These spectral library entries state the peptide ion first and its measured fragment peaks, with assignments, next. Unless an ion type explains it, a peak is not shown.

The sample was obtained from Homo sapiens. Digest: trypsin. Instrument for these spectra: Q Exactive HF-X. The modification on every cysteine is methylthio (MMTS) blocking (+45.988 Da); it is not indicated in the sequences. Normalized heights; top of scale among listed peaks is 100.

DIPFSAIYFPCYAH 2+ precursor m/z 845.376
201.124	6 a2;
217.132	4 internal PF-CO;
229.118	5 b2;
245.129	5 internal PF;
403.199	6 internal PFSA;
516.286	10 internal PFSAI;
560.279	5 b5;
613.305	12 b6-H2O;
631.314	6 b6;
636.227	17 y5;
722.319	6 y12-H2O 2+;
731.321	100 y12 2+;
744.396	7 b7;
783.296	21 y6;
907.463	6 b8;
946.357	33 y7;
1054.537	7 b9;
1059.444	13 y8;
1130.484	6 y9;
1217.522	8 y10;
1463.627	4 b12
Est. probability: 99%

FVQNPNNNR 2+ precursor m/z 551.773
101.071	21 imm. Q;
120.081	71 imm. F;
175.118	7 y1;
215.112	7 internal QN-CO;
219.149	72 a2;
228.134	6 internal VQ;
243.108	15 internal QN;
247.144	21 b2;
289.163	4 y2;
299.141	6 y5-NH3 2+;
307.653	23 y5 2+;
375.203	12 b3;
403.206	5 y3;
597.279	11 y5-NH3;
614.300	100 y5;
711.316	5 y6-NH3;
728.342	61 y6;
839.382	17 y7-NH3;
856.401	52 y7
Est. probability: 99%